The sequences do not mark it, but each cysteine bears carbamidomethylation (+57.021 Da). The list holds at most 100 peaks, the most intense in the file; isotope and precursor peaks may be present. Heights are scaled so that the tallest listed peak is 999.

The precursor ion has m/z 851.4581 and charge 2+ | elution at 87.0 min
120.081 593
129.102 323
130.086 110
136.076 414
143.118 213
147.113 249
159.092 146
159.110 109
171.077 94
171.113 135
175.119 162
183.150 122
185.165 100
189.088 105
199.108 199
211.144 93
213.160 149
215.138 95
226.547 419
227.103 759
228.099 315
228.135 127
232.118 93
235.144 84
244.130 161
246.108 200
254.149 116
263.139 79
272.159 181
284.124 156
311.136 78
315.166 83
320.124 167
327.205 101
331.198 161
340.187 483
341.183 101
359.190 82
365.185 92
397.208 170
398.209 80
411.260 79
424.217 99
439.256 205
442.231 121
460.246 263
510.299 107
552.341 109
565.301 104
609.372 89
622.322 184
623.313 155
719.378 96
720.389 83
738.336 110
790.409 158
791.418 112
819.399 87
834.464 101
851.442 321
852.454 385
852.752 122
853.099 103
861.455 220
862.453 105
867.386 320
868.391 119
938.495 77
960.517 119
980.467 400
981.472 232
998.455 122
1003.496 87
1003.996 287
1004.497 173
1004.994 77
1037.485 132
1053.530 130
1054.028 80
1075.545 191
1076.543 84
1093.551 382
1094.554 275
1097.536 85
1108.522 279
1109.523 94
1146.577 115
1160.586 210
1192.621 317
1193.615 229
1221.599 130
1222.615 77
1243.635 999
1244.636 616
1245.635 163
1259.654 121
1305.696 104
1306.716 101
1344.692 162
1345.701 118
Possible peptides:
#1 GLPEIVLIEDYNAQK (very strong)
Mods: none
Error: +1.8 ppm
Matched intensity: 31%
Cleavages seen: 10 of 14
Termini: one end was not made by the enzyme
Peak assignments: 129.102: y1-H2O; 130.086: y1-NH3; 136.076: imm(Y); 143.118: a2; 147.113: y1; 171.113: b2; 340.187: LPE internal; 397.208: b4; 398.209: b4 isotope; 439.256: PEIV internal; 460.246: y4; 510.299: b5; 552.341: PEIVL internal; 623.313: y5; 738.336: y6; 867.386: y7; 868.391: y7 isotope; 980.467: y8; 981.472: y8 isotope; 1075.545: y9-H2O; 1076.543: y9-H2O isotope; 1093.551: y9; 1094.554: y9 isotope; 1192.621: y10; 1193.615: y10 isotope; 1305.696: y11

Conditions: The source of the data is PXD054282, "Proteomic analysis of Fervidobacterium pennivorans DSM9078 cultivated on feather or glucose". Sampled organism(s): Fervidobacterium pennivorans DSM 9078. Experimental condition: strain: DSM 9078; genome: CP003260. Cleaved with trypsin. The measurements were made on Orbitrap Exploris 480.